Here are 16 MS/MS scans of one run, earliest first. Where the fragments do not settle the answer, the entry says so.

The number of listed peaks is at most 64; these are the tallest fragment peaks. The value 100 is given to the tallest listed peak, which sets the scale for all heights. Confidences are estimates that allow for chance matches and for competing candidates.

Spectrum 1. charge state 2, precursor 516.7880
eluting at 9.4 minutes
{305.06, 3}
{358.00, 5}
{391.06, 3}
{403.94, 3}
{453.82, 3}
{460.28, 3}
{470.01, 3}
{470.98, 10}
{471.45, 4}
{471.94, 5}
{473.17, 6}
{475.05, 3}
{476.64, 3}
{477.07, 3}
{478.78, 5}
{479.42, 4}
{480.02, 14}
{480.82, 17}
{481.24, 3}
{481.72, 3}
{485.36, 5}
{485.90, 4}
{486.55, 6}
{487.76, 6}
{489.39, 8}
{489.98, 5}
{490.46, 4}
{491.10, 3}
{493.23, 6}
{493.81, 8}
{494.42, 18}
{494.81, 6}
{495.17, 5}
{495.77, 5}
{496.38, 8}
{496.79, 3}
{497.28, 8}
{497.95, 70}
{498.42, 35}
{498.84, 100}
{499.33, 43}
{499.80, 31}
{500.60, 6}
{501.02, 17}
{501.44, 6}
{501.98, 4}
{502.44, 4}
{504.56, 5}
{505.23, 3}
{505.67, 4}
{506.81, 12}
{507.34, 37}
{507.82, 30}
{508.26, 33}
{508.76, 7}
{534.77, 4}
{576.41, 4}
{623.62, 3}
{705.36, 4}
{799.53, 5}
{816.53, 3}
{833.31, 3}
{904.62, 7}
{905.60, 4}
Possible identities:
  KAQEGTIASK [90%]
Molecular formula: C43H77N13O16
Error: +0.3 ppm
Matched intensity: 10%
Taxon: Bifidobacterium longum
Observed mass: 1031.561 Da
Fragment matches:
| m/z | ion |
|---|---|
| 507.34 | prec-18(2+) |
| 497.28 | b5-17 |
| 904.62 | y9 |
| 799.53 | b8 |
| 576.41 | y6 |
| 905.60 | y9 iso1 |
| 705.36 | y7 |
| 305.06 | y3 |

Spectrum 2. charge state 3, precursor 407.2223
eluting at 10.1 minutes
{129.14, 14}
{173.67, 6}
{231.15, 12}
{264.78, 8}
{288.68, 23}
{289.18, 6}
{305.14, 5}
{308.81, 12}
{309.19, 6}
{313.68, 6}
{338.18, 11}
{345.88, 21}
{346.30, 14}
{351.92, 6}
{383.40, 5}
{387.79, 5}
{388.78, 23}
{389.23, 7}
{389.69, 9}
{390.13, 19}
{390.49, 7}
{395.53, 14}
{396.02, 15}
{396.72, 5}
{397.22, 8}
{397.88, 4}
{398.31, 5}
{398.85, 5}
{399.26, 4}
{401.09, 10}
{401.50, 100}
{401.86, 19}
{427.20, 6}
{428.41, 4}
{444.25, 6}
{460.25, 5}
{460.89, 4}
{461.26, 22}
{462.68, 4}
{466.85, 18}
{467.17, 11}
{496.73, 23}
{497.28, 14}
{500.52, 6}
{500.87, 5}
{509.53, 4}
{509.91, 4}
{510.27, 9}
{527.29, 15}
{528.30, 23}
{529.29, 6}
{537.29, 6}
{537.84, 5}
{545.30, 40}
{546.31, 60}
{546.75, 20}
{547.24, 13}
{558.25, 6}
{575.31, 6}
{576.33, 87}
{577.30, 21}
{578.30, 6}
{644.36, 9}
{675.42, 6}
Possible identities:
  KVSETVDDAKK [99%]
Molecular formula: C51H90N14O20
Error: -0.4 ppm
Matched intensity: 57%
Taxon: Bifidobacterium longum
Observed mass: 1218.645 Da
Fragment matches:
| m/z | ion |
|---|---|
| 401.50 | prec-18(3+) |
| 576.33 | y5 |
| 546.31 | y10(2+) |
| 545.30 | b5 |
| 288.68 | y5(2+) |
| 528.30 | b10-18(2+) or b5-17 |
| 388.78 | y7(2+) |
| 496.73 | y9(2+) |
| 461.26 | y4 |
| 577.30 | y5 iso1 |
| 527.29 | b5-18 |
| 129.14 | y1-18 |
| 346.30 | y3 |
| 231.15 | y4(2+) |
| 338.18 | y6(2+) |
| 644.36 | b6 |
| 427.20 | b4-17 |
| 675.42 | y6 |

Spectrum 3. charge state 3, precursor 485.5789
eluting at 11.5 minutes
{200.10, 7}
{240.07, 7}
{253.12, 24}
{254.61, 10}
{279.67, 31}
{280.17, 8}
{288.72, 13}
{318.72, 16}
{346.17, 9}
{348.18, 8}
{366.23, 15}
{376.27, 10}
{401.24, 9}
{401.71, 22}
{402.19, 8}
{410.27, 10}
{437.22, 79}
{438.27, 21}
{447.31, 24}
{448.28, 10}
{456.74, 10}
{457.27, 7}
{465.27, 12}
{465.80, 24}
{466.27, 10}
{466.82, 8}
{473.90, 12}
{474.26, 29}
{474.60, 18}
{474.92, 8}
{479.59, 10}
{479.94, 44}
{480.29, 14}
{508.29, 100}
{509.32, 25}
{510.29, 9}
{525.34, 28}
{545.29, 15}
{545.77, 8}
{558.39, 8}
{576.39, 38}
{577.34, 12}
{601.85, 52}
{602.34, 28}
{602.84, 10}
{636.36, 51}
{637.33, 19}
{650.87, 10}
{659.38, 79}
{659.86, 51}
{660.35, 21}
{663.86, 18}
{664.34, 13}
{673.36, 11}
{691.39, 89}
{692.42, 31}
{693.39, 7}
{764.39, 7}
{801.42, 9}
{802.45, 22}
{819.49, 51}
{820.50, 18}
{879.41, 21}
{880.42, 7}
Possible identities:
  HDIAAQQDEATKK [99%]
Molecular formula: C60H99N19O23
Error: -0.9 ppm
Matched intensity: 68%
Taxon: Bifidobacterium longum
Observed mass: 1453.715 Da
Fragment matches:
| m/z | ion |
|---|---|
| 508.29 | b5 |
| 691.39 | y6 |
| 437.22 | b4 |
| 659.38 | y12(2+) |
| 601.85 | y11(2+) |
| 819.49 | y7 |
| 636.36 | b6 |
| 479.94 | prec-18(3+) |
| 576.39 | y5 |
| 692.42 | y6 iso1 |
| 474.26 | y8(2+) |
| 509.32 | b5 iso1 |
| 253.12 | b2 |
| 447.31 | y4 |
| 802.45 | y7-17 |
| 438.27 | b4 iso1 |
| 879.41 | b8 |
| 637.33 | b6 iso1 |
| 820.50 | y7 iso1 |
| 318.72 | b6(2+) |
| 545.29 | y10(2+) |
| 366.23 | b3 |
| 288.72 | y5(2+) |
| 577.34 | y5 iso1 |
| 254.61 | b5(2+) |
| 376.27 | y3 |
| 410.27 | y7(2+) |
| 346.17 | y6(2+) |
| 348.18 | b3-18 |
| 558.39 | y5-18 |
| 880.42 | b8 iso1 |
| 764.39 | b7 |

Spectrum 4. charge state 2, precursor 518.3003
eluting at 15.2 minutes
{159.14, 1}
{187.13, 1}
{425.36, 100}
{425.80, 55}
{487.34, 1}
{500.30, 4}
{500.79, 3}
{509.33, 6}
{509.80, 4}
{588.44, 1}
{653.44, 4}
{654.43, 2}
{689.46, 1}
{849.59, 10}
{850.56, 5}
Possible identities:
  SVPVGQAHIK [60%]
Observed mass: 1034.586 Da
Fragment matches:
| m/z | ion |
|---|---|
| 425.36 | y8(2+) |
| 849.59 | y8 |
| 509.33 | prec-18(2+) |
| 850.56 | y8 iso1 |
| 653.44 | y6 |
| 654.43 | y6 iso1 |
| 187.13 | b2 |
| 159.14 | a2 |

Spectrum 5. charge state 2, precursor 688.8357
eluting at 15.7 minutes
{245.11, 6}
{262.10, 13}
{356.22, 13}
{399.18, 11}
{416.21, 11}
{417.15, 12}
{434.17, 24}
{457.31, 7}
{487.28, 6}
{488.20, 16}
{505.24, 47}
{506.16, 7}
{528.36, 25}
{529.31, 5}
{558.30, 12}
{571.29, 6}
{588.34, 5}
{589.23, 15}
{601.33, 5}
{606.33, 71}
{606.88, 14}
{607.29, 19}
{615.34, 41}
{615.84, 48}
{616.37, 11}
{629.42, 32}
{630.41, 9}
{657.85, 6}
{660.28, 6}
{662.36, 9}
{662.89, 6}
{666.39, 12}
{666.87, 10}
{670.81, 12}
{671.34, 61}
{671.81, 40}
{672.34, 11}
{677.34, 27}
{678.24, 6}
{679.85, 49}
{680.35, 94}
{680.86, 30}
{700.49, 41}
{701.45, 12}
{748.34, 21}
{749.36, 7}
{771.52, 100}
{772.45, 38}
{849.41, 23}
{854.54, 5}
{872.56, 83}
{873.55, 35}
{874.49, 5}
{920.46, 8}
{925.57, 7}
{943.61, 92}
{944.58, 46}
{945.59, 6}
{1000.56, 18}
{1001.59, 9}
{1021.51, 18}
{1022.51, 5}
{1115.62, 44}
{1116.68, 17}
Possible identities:
  KGAVTATAATAGDNE [99%]
Molecular formula: C55H93N17O24
Error: -0.8 ppm
Matched intensity: 73%
Taxon: Bifidobacterium longum
Observed mass: 1375.657 Da
Fragment matches:
| m/z | ion |
|---|---|
| 771.52 | b9 |
| 943.61 | b11 |
| 872.56 | b10 |
| 606.33 | y6 |
| 679.85 | prec-18(2+) |
| 505.24 | y5 |
| 944.58 | b11 iso1 |
| 1115.62 | b13 |
| 700.49 | b8 |
| 615.34 | b14(2+) |
| 772.45 | b9 iso1 |
| 873.55 | b10 iso1 |
| 629.42 | b7 |
| 677.34 | y7 |
| 528.36 | b6 |
| 434.17 | y4 |
| 849.41 | y9 |
| 748.34 | y8 |
| 1021.51 | y11 |
| 1000.56 | b12 |
| 1116.68 | b13 iso1 |
| 488.20 | y5-17 |
| 589.23 | y6-17 |
| 356.22 | b4 |
| 262.10 | y2 |
| 558.30 | b13(2+) |
| 701.45 | b8 iso1 |
| 417.15 | y4-17 |
| 416.21 | y4-18 |
| 1001.59 | b12 iso1 |
| 630.41 | b7 iso1 |
| 920.46 | y10 |
| 457.31 | b5 |
| 925.57 | b11-18 |
| 749.36 | y8 iso1 |
| 506.16 | y5 iso1 |
| 678.24 | y7 iso1 |
| 245.11 | y2-17 |
| 660.28 | y7-17 |
| 487.28 | y5-18 |
| 1022.51 | y11 iso1 |
| 601.33 | a7 |
| 529.31 | b6 iso1 |
| 854.54 | b10-18 |
| 588.34 | y6-18 |

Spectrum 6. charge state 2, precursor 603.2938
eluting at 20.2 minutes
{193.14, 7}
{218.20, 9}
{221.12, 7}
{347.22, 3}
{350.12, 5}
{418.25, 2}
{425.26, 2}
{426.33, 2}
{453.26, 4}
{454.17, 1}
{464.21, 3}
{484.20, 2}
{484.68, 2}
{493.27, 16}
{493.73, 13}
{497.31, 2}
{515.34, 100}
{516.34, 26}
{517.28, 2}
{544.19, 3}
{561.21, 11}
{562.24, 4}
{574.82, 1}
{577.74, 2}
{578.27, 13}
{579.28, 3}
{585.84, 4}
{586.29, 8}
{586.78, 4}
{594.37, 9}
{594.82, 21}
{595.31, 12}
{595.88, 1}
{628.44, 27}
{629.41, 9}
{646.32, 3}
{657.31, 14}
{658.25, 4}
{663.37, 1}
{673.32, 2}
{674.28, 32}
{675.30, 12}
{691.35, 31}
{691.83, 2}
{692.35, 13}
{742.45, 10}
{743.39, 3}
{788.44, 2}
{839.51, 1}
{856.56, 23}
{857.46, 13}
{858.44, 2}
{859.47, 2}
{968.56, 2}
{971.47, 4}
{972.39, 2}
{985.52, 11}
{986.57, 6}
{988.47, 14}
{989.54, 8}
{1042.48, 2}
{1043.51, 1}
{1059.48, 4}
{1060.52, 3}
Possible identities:
  GYENNLPAEAK [99%]
Molecular formula: C52H80N14O19
Error: +0.5 ppm
Matched intensity: 78%
Taxon: Bifidobacterium longum
Observed mass: 1204.573 Da
Fragment matches:
| m/z | ion |
|---|---|
| 515.34 | y5 |
| 674.28 | b6-17 |
| 691.35 | b6 |
| 628.44 | y6 |
| 516.34 | y5 iso1 |
| 856.56 | y8 |
| 493.27 | y9(2+) |
| 988.47 | b9 |
| 578.27 | b5 |
| 857.46 | y8 iso1 |
| 675.30 | b6-17 iso1 |
| 985.52 | y9 |
| 561.21 | b5-17 |
| 742.45 | y7 |
| 218.20 | y2 |
| 594.37 | prec-18(2+) |
| 629.41 | y6 iso1 |
| 989.54 | b9 iso1 |
| 193.14 | a2 |
| 221.12 | b2 |
| 986.57 | y9 iso1 |
| 350.12 | b3 |
| 971.47 | b9-17 |
| 1059.48 | b10 |
| 562.24 | b5-17 iso1 |
| 347.22 | y3 |
| 464.21 | b4 |
| 579.28 | b5 iso1 |
| 743.39 | y7 iso1 |
| 1060.52 | b10 iso1 |
| 859.47 | b8 |
| 673.32 | b6-18 |
| 1042.48 | b10-17 |
| 418.25 | y4 |
| 788.44 | b7 |
| 972.39 | b9-17 iso1 |
| 1043.51 | b10-17 iso1 |

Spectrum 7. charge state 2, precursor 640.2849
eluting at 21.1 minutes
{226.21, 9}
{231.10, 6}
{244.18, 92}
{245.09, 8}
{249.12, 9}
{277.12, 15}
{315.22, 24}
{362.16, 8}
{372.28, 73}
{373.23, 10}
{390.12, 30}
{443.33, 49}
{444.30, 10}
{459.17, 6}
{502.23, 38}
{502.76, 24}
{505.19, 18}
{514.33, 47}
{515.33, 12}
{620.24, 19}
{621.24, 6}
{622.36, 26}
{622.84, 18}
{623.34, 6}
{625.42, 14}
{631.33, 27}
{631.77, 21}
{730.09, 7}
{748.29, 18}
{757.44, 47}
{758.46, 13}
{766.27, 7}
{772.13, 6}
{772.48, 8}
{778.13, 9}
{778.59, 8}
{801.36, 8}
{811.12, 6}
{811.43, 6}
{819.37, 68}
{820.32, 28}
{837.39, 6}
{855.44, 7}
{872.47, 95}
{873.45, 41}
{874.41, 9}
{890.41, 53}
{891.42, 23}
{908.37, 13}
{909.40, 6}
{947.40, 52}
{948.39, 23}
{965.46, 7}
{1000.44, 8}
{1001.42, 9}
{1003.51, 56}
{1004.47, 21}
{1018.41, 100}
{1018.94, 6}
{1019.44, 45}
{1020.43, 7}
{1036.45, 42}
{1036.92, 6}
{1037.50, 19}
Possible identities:
  EFMDDQAAGAPK [99%]
Molecular formula: C54H82N14O20S
Error: +0.2 ppm
Matched intensity: 77%
Taxon: Bifidobacterium longum
Observed mass: 1278.555 Da
Fragment matches:
| m/z | ion |
|---|---|
| 1018.41 | b10-18 |
| 872.47 | y9 |
| 244.18 | y2 |
| 372.28 | y4 |
| 819.37 | b7-18 |
| 1003.51 | y10 |
| 890.41 | b8-18 |
| 947.40 | b9-18 |
| 443.33 | y5 |
| 514.33 | y6 |
| 757.44 | y8 |
| 1036.45 | b10 |
| 873.45 | y9 iso1 |
| 502.23 | y10(2+) |
| 390.12 | b3-18 |
| 631.33 | prec-18(2+) |
| 315.22 | y3 |
| 891.42 | b8-18 iso1 |
| 1004.47 | y10 iso1 |
| 620.24 | b5-18 |
| 505.19 | b4-18 |
| 748.29 | b6-18 |
| 277.12 | b2 |
| 625.42 | y7-17 |
| 758.46 | y8 iso1 |
| 908.37 | b8 |
| 515.33 | y6 iso1 |
| 444.30 | y5 iso1 |
| 373.23 | y4 iso1 |
| 249.12 | a2 |
| 226.21 | y2-18 |
| 766.27 | b6 |
| 965.46 | b9 |
| 855.44 | y9-17 |
| 837.39 | b7 |
| 909.40 | b8 iso1 |

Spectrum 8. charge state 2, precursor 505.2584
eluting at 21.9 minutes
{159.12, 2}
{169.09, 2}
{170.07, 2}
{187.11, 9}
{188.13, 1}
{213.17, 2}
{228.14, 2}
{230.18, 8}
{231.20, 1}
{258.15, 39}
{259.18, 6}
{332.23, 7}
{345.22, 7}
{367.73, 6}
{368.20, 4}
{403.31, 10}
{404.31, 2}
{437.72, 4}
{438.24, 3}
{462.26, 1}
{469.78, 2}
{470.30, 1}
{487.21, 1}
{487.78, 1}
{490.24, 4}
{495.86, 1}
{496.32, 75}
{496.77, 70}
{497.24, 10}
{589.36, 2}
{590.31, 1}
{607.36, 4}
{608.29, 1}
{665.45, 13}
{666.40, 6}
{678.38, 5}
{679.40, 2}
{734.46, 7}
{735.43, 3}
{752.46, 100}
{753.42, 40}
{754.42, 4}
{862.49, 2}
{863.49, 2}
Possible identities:
  AWSYVANAK [99%]
Molecular formula: C47H68N12O13
Error: -0.6 ppm
Matched intensity: 71%
Taxon: Bifidobacterium longum
Observed mass: 1008.502 Da
Fragment matches:
| m/z | ion |
|---|---|
| 752.46 | y7 |
| 496.32 | prec-18(2+) |
| 753.42 | y7 iso1 |
| 258.15 | b2 |
| 665.45 | y6 |
| 403.31 | y4 |
| 230.18 | a2 |
| 332.23 | y3 |
| 345.22 | b3 |
| 734.46 | y7-18 |
| 367.73 | y7-18(2+) |
| 666.40 | y6 iso1 |
| 678.38 | b6 |
| 607.36 | b5 |
| 490.24 | b4-18 |
| 679.40 | b6 iso1 |
| 469.78 | y8(2+) |
| 159.12 | immonium W |
| 404.31 | y4 iso1 |
| 608.29 | b5 iso1 |

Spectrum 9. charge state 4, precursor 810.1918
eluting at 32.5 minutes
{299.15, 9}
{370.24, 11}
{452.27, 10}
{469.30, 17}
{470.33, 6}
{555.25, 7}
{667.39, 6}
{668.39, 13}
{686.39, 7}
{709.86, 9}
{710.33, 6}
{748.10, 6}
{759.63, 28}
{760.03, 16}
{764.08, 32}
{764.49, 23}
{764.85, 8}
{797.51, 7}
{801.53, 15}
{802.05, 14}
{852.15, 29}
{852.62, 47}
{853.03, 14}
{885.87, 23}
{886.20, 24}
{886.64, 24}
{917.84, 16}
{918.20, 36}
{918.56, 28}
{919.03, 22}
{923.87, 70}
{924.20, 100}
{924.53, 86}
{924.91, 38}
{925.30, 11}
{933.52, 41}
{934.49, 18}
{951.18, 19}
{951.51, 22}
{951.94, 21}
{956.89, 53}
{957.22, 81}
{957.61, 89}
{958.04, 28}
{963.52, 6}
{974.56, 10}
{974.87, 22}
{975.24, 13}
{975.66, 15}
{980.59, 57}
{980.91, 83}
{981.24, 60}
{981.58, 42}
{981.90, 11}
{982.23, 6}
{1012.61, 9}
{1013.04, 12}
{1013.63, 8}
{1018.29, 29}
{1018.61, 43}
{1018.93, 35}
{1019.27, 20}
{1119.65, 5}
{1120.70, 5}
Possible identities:
  GQLAVNTPVEIVGIRPTQTTTVTSIETFHK [90%]
Molecular formula: C143H237N39O46
Error: -0.7 ppm
Matched intensity: 24%
Taxon: Bifidobacterium longum
Observed mass: 3236.738 Da
Fragment matches:
| m/z | ion |
|---|---|
| 924.20 | y16(2+) |
| 957.22 | y26(3+) |
| 980.59 | y17(2+) |
| 1018.61 | y28(3+) |
| 886.20 | y24(3+) |
| 764.49 | b8-17 |
| 469.30 | b5 |
| 370.24 | b4 |
| 452.27 | b5-17 |
| 299.15 | b3 |
| 797.51 | y14(2+) |
| 555.25 | a6 |
| 470.33 | b5 iso1 |

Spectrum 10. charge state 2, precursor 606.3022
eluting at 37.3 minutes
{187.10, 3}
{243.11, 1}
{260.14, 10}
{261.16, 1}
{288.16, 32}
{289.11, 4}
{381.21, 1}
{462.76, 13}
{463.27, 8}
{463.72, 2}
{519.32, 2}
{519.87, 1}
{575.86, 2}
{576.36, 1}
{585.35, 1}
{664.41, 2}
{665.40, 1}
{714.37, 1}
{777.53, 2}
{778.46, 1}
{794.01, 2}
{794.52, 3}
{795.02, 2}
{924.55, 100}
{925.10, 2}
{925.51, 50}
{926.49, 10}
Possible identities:
  TWPLC[+45.9877]LAYAK [90%]
Taxon: Bifidobacterium longum
Observed mass: 1210.590 Da
Fragment matches:
| m/z | ion |
|---|---|
| 924.55 | y8 |
| 288.16 | b2 |
| 462.76 | y8(2+) |
| 260.14 | a2 |
| 381.21 | y3 |

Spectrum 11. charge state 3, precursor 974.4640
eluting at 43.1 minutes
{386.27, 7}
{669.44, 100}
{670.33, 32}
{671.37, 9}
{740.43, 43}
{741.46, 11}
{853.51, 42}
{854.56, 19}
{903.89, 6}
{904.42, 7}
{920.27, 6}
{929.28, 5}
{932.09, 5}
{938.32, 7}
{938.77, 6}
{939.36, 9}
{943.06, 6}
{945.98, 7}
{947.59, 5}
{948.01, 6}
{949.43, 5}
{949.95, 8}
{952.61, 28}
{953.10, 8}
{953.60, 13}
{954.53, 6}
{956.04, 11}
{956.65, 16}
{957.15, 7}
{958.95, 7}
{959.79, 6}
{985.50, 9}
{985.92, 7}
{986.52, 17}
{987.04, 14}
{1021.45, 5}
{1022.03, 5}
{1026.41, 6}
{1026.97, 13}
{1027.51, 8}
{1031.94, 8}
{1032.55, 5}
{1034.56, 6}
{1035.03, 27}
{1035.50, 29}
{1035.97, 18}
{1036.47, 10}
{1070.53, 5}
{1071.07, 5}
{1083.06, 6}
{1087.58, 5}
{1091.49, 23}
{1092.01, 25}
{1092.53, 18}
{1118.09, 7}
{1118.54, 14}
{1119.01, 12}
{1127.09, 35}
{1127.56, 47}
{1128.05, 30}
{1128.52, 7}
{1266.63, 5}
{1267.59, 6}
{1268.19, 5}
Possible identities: no confident match
Observed mass: 2920.370 Da

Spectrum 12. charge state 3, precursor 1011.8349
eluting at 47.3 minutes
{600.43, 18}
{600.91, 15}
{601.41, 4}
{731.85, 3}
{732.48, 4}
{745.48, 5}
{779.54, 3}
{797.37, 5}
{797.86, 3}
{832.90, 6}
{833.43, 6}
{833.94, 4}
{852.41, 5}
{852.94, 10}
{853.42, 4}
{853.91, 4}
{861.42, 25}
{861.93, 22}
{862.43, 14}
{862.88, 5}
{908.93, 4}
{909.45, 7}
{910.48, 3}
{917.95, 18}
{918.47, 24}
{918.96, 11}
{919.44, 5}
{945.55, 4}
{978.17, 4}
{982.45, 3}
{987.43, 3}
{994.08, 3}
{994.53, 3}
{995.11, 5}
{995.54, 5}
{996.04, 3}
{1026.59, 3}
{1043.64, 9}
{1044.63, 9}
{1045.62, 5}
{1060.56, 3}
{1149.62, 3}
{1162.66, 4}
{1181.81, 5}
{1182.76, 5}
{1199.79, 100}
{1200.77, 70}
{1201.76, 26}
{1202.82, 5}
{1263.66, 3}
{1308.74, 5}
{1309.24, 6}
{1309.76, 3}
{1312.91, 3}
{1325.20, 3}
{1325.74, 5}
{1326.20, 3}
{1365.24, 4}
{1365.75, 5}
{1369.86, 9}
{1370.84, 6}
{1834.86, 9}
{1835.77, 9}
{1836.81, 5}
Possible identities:
  DADANAQGSTTMADLMAGLPPLLLGTYTPK [60%]
Observed mass: 3032.483 Da
Fragment matches:
| m/z | ion |
|---|---|
| 1199.79 | y11 |
| 1200.77 | y11 iso1 |
| 861.42 | b18(2+) |
| 917.95 | b19(2+) |
| 600.43 | y11(2+) |
| 1834.86 | b19 |
| 1369.86 | y13 |
| 1835.77 | b19 iso1 |
| 832.90 | b17(2+) |
| 1370.84 | y13 iso1 |
| 852.41 | b18-18(2+) |
| 1181.81 | y11-18 |
| 797.37 | b16(2+) |
| 1263.66 | b26(2+) |
| 779.54 | y7 |
| 731.85 | b15(2+) |
| 1312.91 | y12 |

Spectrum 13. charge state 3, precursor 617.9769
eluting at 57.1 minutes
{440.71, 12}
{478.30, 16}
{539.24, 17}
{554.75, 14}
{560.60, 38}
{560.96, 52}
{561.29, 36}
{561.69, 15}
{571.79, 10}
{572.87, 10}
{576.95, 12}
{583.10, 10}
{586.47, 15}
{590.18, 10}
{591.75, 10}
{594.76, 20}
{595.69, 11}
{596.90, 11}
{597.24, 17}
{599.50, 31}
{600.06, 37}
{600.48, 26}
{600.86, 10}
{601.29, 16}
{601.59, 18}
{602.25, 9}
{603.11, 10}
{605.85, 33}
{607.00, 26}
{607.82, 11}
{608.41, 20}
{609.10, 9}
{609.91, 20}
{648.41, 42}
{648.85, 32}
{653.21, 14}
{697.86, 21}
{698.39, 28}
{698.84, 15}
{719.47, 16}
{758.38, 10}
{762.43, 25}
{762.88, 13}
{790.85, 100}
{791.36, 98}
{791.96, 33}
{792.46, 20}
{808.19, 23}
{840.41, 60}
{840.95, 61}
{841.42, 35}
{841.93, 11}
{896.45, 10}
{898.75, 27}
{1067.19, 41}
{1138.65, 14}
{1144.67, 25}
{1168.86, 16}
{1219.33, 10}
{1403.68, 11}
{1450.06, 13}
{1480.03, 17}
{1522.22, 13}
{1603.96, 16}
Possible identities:
  AYGHKNGGGGNAGTAPAPVR [35%]
Observed mass: 1850.909 Da
Fragment matches:
| m/z | ion |
|---|---|
| 648.41 | y15(2+) |
| 539.24 | y5 |
| 591.75 | y14(2+) |

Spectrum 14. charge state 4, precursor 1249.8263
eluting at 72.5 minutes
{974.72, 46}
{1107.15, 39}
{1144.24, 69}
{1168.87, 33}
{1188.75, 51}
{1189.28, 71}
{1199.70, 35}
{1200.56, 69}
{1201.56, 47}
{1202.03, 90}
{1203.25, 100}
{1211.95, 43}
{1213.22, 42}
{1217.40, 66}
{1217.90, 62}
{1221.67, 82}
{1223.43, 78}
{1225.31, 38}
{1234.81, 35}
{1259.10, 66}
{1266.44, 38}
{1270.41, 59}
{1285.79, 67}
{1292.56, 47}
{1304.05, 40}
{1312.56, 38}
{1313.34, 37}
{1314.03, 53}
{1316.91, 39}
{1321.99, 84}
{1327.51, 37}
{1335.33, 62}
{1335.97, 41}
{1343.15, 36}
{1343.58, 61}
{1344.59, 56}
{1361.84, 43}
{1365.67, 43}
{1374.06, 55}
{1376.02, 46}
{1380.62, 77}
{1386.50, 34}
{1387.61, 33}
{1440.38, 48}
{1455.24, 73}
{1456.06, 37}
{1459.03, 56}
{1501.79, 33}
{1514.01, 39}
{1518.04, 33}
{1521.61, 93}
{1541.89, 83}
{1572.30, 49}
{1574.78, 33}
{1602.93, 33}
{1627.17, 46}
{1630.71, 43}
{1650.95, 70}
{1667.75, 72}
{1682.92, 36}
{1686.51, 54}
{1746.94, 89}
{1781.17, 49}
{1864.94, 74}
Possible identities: none found
Observed mass: 4995.276 Da

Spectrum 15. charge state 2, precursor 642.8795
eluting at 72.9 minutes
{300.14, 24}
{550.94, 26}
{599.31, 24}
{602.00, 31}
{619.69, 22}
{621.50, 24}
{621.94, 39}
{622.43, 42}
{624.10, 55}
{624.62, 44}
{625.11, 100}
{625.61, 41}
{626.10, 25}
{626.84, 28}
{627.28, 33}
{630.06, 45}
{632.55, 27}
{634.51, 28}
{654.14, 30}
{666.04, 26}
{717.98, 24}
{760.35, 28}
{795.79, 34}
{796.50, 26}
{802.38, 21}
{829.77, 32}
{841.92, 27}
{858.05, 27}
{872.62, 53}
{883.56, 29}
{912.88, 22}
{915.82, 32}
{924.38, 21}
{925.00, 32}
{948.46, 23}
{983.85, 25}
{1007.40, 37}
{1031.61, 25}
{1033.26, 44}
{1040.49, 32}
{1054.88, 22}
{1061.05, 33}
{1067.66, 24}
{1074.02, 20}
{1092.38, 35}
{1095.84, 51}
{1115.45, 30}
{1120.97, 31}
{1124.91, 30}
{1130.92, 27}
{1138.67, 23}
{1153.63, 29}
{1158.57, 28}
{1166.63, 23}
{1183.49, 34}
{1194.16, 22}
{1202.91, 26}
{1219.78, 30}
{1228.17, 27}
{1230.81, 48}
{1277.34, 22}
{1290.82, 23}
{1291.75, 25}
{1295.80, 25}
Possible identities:
  GIELGAANSLLVK [90%]
Molecular formula: C57H101N15O18
Error: -0.4 ppm
Matched intensity: 6%
Taxon: Bifidobacterium longum
Observed mass: 1283.744 Da
Fragment matches:
| m/z | ion |
|---|---|
| 872.62 | y9 |
| 796.50 | b9-17 |
| 300.14 | b3 |
| 1138.67 | b12 |

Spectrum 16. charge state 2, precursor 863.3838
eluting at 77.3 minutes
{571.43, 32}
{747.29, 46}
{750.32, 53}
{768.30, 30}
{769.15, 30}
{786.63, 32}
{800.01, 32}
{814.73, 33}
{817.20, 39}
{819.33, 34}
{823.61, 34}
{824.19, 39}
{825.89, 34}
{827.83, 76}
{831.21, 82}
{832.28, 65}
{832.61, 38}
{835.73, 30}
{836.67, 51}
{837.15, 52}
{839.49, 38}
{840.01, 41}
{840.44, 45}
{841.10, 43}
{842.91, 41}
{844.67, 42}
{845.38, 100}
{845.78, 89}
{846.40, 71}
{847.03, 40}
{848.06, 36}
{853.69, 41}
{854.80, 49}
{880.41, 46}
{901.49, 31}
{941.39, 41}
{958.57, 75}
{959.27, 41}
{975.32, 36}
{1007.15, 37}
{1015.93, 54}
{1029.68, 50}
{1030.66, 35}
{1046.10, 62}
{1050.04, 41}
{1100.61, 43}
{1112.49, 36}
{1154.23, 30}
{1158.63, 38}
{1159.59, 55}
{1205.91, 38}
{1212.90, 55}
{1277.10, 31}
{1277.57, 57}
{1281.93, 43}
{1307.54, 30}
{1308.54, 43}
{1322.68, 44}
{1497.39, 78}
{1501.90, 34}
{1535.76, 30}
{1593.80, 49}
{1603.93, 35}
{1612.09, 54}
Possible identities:
  TMDAC[+45.9877]EAGDNTGLLLR [90%]
Taxon: Bifidobacterium longum
Observed mass: 1724.753 Da
Fragment matches:
| m/z | ion |
|---|---|
| 958.57 | y9 |
| 1029.68 | y10 |
| 854.80 | prec-18(2+) |
| 747.29 | y14(2+) |
| 1158.63 | y11 |
| 1030.66 | y10 iso1 |
| 786.63 | y7 |
| 571.43 | y5 |
| 901.49 | y8 |
| 768.30 | b7 |
| 1307.54 | y12 |

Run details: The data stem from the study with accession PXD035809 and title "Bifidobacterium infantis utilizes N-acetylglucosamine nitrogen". The study's record names Bifidobacterium longum subsp. infantis and Bifidobacterium longum subsp. infantis ATCC 15697 = JCM 1222 = DSM 20088. Protease used: trypsin. Spectra were acquired on Orbitrap Fusion. Fragment masses are of low resolution, good to about 0.5 m/z.